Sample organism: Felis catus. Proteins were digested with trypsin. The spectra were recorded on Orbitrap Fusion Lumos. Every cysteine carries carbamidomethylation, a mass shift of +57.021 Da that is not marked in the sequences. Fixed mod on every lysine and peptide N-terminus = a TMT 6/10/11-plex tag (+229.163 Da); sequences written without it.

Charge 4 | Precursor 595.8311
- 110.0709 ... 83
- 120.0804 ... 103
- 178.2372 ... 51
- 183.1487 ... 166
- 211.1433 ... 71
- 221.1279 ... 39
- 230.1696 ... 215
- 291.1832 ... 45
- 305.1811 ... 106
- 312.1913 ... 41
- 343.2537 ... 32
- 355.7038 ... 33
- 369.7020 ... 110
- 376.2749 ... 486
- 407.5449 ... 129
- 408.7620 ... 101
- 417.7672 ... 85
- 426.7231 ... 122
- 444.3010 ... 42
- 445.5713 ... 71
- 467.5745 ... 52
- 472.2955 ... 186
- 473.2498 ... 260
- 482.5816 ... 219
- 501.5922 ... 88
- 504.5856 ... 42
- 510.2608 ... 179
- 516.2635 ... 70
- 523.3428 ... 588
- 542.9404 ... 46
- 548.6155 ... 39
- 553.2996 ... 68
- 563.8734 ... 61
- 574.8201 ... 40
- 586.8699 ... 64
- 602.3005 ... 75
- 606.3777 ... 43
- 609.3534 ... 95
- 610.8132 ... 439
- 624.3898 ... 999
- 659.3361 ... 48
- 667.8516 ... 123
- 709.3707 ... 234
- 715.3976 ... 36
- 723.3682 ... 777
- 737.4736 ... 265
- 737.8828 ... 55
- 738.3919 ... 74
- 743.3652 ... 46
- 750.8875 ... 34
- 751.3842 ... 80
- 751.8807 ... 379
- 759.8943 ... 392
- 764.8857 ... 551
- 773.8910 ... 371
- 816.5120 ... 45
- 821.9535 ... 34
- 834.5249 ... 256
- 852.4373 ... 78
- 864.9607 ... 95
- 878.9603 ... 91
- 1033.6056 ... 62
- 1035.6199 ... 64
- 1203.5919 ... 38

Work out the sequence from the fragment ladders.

Precursor neutral mass is 2379.295 Da (m/z 595.8311, charge state 4+).

For the y series, read from the C-terminus and start from water plus a proton (19.018):
y1 376.2749: +357.2571 = K(+229.16)
y2 523.3428: +147.0679 = F
y3 624.3898: +101.0470 = T
y4 737.4736: +113.0838 = L/I
y5 834.5249: +97.0513 = P
Remainder from the last y ion to MH+: 1545.78 = a gap (residues unknown)

With a proton (1.007) as the starting point, the b ladder from the N-terminus reads:
b1 343.2537: +342.2464 = L/I with the terminal +229.16
b2 472.2955: +129.0418 = E
b3 609.3534: +137.0579 = H
b4 738.3919: +129.0385 = E
b5 852.4373: +114.0454 = N

The complement of y 834.5249 lies 694.35 from b 852.4373: a gap (residues unknown)

From these steps alone: LEHEN<694.35>PLTFK. Each L may be isoleucine.

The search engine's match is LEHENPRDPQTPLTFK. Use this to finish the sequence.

PRDPQT weighs 694.340, for the gap of 694.35.
The whole peptide comes to 2379.295 Da, against 2379.295 measured.

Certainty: 99%
Peak assignments: imm. H 110.0709 | imm. F 120.0804 | int(PL-CO) 183.1487 | int(PL) 211.1433 | whole tag 230.1696 | b3(2+) 305.1811 | int(TPL) 312.1913 | b1 343.2537 | b4(2+) 369.7020 | y1 376.2749 | b8(3+) 407.5449 | y5-H2O(2+) 408.7620 | y5(2+) 417.7672 | b5(2+) 426.7231 | a2 444.3010 | b2 472.2955 | b10(3+) 482.5816 | b11(3+) 516.2635 | y2 523.3428 | b12(3+) 548.6155 | b7(2+) 553.2996 | b8-NH3(2+) 602.3005 | y3-H2O 606.3777 | b3 609.3534 | b8(2+) 610.8132 | y3 624.3898 | b9(2+) 659.3361 | b10(2+) 723.3682 | y4 737.4736 | b4 738.3919 | b11-H2O(2+) 764.8857 | b11(2+) 773.8910 | y5-H2O 816.5120 | y12(2+) 821.9535 | y5 834.5249 | b5 852.4373 | b13(2+) 878.9603 | b8-NH3 1203.5919